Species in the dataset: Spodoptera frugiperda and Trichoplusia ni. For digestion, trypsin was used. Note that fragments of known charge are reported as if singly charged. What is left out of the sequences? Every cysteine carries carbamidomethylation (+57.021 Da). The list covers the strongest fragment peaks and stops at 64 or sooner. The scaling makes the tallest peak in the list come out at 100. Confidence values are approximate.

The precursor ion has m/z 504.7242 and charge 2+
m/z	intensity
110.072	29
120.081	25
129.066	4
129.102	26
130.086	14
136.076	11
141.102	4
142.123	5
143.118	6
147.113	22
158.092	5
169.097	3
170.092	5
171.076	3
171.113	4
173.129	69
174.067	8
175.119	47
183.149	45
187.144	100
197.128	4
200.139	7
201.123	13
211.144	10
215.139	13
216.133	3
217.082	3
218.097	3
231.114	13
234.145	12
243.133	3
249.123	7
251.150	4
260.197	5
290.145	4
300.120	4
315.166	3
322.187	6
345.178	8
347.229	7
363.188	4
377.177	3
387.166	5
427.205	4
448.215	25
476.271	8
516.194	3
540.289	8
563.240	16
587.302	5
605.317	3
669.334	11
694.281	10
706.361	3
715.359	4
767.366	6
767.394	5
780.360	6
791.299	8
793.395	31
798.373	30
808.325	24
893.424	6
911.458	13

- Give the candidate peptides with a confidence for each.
  SLNMDASDR
Probability correct: 99%
Other candidates: n/a

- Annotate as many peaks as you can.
  a2 at 173.129, y1 at 175.119, y4 at 448.215, y7 at 808.325, y5 at 563.240, b2 at 201.123, y6 at 694.281, y7-NH3 at 791.299, y1-NH3 at 158.092, y2 at 290.145, b3 at 315.166, y3 at 377.177

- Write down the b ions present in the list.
  b2 and b3.